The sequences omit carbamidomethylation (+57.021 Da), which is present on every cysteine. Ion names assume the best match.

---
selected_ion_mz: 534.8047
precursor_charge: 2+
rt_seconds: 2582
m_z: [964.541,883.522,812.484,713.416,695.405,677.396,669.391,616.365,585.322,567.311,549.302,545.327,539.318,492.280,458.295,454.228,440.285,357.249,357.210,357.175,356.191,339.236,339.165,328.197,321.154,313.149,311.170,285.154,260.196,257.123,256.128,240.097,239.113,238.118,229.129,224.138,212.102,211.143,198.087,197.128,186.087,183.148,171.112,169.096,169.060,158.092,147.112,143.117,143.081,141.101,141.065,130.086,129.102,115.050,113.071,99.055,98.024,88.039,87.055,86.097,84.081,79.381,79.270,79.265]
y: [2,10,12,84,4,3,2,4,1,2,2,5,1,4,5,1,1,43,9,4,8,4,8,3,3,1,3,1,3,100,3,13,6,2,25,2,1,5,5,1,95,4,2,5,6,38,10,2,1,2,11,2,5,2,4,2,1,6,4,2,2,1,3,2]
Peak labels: 147.112: y1 +K, 260.196: y2 +L, 357.249: y3 +P, 458.295: y4 +T, 545.327: y5 +S, 616.365: y6 +A, 713.416: y7 +P, 357.210: y7++, 812.484: y8 +V, 883.522: y9 +A, 186.087: b2 +NA, 257.123: b3 +A, 356.191: b4 +V, 129.102: y1-H2O, 130.086: y1-NH3, 339.236: y3-H2O, 440.285: y4-H2O, 695.405: y7-H2O, 169.060: b2-NH3, 239.113: b3-H2O, 240.097: b3-NH3, 339.165: b4-NH3, 87.055: a1, 158.092: a2, 229.129: a3, 328.197: a4, 141.101: PA-CO internal, 143.081: AA internal, 143.117: AV-CO internal, 169.096: PA internal, 171.112: AV internal, 183.148: PL-CO internal, 197.128: VP internal, 211.143: PL internal, 238.118: PAS-H2O internal, 256.128: PAS internal, 357.175: PAST internal, 454.228: PASTP internal, 567.311: PASTPL internal, 84.081: Imm-K-NH3, 86.097: Imm-L/I
Top hit: NAAVPASTPLK (confidence 99%)
Mods: none
Formula: C47H81N13O15
Explained intensity: 89%
Cleavages seen: 9 of 10
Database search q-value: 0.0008
Protein's organism: Saccharomyces cerevisiae
Measured neutral mass: 1067.595 Da
Stretches of unproven order: N1-A2

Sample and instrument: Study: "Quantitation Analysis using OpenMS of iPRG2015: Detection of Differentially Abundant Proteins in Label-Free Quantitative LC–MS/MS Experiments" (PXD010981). The sample was prepared from Saccharomyces cerevisiae. Recorded for this sample: strain: S288c (ATCC 204508); material: tryptic digest of whole cells with spiked-in protein digests; spike-in mixture: sample 1. Digest: trypsin. How were the spectra acquired? On Q Exactive, using HCD.